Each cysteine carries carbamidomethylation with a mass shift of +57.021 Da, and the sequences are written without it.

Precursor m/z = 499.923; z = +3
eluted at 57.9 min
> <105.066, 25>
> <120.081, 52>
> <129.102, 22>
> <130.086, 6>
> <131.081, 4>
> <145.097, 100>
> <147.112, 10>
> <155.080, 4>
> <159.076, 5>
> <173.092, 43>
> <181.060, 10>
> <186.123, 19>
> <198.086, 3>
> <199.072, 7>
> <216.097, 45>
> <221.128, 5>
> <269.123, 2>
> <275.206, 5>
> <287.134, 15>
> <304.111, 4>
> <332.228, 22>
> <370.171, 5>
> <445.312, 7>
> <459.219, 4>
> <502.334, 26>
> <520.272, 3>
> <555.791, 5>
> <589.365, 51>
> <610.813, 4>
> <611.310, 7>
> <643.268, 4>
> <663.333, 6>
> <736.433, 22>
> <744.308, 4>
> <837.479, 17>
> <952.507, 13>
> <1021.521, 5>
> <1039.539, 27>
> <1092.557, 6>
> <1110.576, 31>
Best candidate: TASQASDTFSGIGKK
Reliability: firm, 99%
Mods: none | Chemical formula: C63H104N18O24 | Calculated mass: 1496.7471 Da | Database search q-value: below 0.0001 | Precursor neutral mass: 1496.747 Da | Stretches of unproven order: T1-A2, S3-Q4
Matched peaks:
120.08  imm(F)
129.10  y1-H2O
130.09  y1-NH3
131.08  internal-AS-CO
145.10  a2
147.11  y1
155.08  b2-H2O
159.08  internal-AS
173.09  b2
186.12  internal-GK
198.09  internal-SQ-H2O
216.10  internal-SQ
269.12  internal-ASQ-H2O
275.21  y2
287.13  internal-ASQ
304.11  internal-SDT
332.23  y3
370.17  b4-H2O
445.31  y4
459.22  b5
502.33  y5
520.27  y10^2+
555.79  y11^2+
589.37  y6
610.81  y12-H2O^2+
611.31  y12-NH3^2+
643.27  b7-H2O
663.33  y13^2+
736.43  y7
744.31  b8-H2O
837.48  y8
952.51  y9
1021.52  y10-H2O
1039.54  y10
1092.56  y11-H2O
1110.58  y11

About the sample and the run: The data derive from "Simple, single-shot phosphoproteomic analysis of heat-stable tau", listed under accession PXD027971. The study covers Macaca mulatta and Rattus norvegicus. Conditions of this sample: material: dorsolateral prefrontal cortex; time: 25.3 years of age; age group: aged; extract: heat-stable fraction, total lysate (unenriched). Digest: trypsin. MS used: Q Exactive.